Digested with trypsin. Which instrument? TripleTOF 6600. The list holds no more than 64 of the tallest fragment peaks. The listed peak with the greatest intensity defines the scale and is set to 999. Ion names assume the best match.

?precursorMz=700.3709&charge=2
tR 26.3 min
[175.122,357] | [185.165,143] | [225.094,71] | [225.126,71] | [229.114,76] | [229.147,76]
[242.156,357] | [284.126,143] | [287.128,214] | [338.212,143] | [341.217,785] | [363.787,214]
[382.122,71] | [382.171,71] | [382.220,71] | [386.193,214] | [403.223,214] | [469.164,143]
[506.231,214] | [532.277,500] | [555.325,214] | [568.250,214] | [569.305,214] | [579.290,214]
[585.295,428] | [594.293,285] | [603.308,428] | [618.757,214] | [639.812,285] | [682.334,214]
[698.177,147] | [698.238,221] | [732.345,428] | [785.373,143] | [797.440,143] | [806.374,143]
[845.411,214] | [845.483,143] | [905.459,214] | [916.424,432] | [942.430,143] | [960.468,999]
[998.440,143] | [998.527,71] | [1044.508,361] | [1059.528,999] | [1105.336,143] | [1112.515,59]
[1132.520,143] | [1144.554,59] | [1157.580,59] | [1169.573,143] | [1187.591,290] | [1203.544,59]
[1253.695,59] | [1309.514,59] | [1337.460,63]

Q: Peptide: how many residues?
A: Peptide length = 12 residues.

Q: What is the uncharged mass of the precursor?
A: 1398.727 Da, which is the difference m/z − 1.00728 multiplied by 2.

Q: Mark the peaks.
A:
y3 +QQK: 403.223
y4 +E: 532.277
y5 +A: 603.308
y6 +E: 732.345
y8 +DI: 960.468
y9 +V: 1059.528
y10 +Q: 1187.591
y10++: 594.293
b3 +VLQ: 341.217
b7: 797.440
y5-H2O: 585.295
y10-H2O: 1169.573
a2: 185.165

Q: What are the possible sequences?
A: VLQVDIEAEQQK
Confidence: confident, 99%

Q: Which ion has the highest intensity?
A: Peak at m/z 960.468, assigned y8: the last 8 residues (DIEAEQQK), charge 1+.

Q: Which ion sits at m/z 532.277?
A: Ion y4 is the peak at m/z 532.277: the last 4 residues (EQQK), charge 1+.